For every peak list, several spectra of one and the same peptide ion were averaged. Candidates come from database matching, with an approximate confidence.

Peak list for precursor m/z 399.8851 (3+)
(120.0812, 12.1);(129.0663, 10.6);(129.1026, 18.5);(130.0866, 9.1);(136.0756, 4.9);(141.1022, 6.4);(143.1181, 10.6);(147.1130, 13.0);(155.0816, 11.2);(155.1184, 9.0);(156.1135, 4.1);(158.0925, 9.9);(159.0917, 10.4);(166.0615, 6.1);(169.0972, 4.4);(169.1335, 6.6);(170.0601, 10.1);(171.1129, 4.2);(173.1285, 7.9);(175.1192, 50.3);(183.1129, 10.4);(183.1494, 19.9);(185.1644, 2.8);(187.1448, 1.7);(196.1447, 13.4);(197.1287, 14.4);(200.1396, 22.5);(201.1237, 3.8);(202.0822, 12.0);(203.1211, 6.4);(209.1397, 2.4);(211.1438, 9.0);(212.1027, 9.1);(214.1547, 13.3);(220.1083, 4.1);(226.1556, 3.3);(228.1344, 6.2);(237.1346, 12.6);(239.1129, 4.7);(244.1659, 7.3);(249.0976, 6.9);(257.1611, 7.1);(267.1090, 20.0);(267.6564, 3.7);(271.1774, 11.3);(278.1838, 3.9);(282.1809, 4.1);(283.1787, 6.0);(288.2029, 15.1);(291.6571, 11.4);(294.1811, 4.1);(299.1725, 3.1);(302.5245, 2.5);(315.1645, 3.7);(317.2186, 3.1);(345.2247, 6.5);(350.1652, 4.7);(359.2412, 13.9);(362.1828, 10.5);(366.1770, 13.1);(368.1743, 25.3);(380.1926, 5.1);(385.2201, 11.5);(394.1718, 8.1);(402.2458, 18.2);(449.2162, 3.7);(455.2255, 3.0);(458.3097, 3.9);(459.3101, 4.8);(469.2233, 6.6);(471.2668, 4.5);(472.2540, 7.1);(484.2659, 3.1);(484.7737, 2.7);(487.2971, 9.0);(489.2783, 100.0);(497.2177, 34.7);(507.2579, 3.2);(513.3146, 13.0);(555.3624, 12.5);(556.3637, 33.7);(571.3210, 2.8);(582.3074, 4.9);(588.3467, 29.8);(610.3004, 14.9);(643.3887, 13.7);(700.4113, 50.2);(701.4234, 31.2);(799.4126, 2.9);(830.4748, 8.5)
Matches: {"MVHELVSNLR": "99%"}
PTMs: none
Molecular formula: C51H88N16O15S
Monoisotopic mass: 1196.6336 Da
Matched intensity: 42%
Bond coverage: 8 of 9
Assigned peaks: 158.09 -> y1-NH3, 175.12 -> y1, 203.12 -> a2, 271.18 -> y2-NH3, 288.20 -> y2, 315.16 -> internal SNL, 350.17 -> b3-H2O, 362.18 -> internal HEL-H2O, 366.18 -> internal VHE, 368.17 -> b3, 380.19 -> internal HEL, 385.22 -> y3-NH3, 402.25 -> y3, 469.22 -> a4, 471.27 -> y4-H2O, 472.25 -> y4-NH3, 484.27 -> y8^2+, 484.77 -> y8^2+ iso1, 489.28 -> y4, 497.22 -> b4, 571.32 -> y5-NH3, 582.31 -> a5, 588.35 -> y5, 610.30 -> b5, 701.42 -> y6, 830.47 -> y7

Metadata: Species sampled: Escherichia coli. Fragmentation used: HCD.